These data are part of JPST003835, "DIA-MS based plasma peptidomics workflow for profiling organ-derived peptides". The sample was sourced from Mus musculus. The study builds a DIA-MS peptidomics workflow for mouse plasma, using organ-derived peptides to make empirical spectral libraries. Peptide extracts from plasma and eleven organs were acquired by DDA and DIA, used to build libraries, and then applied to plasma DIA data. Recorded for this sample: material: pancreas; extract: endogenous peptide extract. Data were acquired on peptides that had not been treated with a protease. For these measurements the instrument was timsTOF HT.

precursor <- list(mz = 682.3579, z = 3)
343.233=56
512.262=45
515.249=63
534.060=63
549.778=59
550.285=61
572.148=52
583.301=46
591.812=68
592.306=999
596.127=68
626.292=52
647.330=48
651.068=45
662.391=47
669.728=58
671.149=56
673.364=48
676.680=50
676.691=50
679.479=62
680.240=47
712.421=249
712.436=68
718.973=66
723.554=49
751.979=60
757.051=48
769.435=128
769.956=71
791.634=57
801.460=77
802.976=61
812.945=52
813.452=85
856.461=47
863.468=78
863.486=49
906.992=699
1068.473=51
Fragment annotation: 343.233 [y3]; 676.680 [prec-NH3+++]; 769.435 [y14++]; 812.945 [y15++]; 813.452 [y15++ isotope]; 863.468 [y16++]; 906.992 [y17++]
Match: TMSTSDPAEVLIKNSQPVK, high, 90%
Molecular formula: C87H149N23O31S
Mass error: +0.4 ppm
Matched intensity: 28%
Backbone bonds with an ion: 5 of 18
Source protein: Protein LYRIC (Mtdh, Q80WJ7)
Protein's organism: Mus musculus
Residues the ladder does not order: T1-M2, D6-Q16, P17-K19